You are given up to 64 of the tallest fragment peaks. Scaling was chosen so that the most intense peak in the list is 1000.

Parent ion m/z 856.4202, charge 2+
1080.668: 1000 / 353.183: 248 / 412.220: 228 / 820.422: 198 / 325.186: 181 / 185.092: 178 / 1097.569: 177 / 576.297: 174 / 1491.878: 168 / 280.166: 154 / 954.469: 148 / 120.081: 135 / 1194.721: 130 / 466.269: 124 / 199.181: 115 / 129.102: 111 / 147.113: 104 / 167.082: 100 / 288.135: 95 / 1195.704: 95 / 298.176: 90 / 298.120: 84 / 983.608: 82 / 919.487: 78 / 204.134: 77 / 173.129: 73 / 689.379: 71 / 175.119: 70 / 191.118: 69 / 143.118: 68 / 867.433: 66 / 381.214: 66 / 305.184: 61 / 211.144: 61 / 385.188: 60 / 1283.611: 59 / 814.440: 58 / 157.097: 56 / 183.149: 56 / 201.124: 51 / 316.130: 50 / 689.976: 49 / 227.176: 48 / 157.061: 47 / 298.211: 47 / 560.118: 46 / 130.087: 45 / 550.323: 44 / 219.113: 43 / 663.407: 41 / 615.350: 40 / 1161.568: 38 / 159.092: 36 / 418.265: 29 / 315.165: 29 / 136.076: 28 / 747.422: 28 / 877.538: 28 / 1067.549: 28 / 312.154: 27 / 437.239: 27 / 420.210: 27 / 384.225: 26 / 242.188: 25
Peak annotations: y1 = 147.113 | y3 = 381.214 | y8 = 867.433 | y9 = 954.469 | y10 = 1067.549 | b2 = 316.130 | y1-H2O = 129.102 | y1-NH3 = 130.087 | y11-NH3 2+ = 576.297 | b2-H2O = 298.120 | a2 = 288.135 | imm. F = 120.081 | imm. W = 159.092
Match: EWLDTLSGGWSVFSK
Confidence in the match: 0.99
Elemental formula: C80H114N18O24 | Theoretical neutral mass: 1710.8253 Da | Intensity explained: 19% | Cleavages seen: 6 of 14 | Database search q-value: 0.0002 | Protein's organism: Trypanosoma brucei | Order taken from the database: E1-W2, L3-T5, G8-V12, F13-S14

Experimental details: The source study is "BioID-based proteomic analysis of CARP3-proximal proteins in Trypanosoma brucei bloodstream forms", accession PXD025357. Organism: Trypanosoma brucei. Experimental condition: material: cells; time: bloodstream form. Peptides were generated by digestion with trypsin. Instrument: Q Exactive. Fragment peaks have been charge-reduced to 1+ wherever their charge could be determined.